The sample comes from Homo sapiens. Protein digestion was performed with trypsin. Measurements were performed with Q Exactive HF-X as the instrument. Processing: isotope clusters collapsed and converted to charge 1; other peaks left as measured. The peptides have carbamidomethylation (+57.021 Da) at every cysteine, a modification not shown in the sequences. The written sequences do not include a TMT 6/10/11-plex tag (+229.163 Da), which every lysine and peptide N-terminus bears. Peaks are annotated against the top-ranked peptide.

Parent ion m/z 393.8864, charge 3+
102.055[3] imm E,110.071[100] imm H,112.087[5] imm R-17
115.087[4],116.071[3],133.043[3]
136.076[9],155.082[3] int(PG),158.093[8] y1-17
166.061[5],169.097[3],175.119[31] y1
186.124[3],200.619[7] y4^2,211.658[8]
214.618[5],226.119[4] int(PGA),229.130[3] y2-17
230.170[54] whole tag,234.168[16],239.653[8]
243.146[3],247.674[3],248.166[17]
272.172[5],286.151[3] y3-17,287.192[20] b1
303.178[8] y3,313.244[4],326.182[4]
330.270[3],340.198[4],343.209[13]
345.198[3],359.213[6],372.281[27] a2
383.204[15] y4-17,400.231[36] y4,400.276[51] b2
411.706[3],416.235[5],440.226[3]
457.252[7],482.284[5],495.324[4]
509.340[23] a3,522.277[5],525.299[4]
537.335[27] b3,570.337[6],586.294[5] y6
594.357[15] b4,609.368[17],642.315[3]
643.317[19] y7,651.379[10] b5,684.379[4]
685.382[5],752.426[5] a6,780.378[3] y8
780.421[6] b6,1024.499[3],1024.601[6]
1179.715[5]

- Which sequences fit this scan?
  * GLHGGEPGAR (confidence 99%)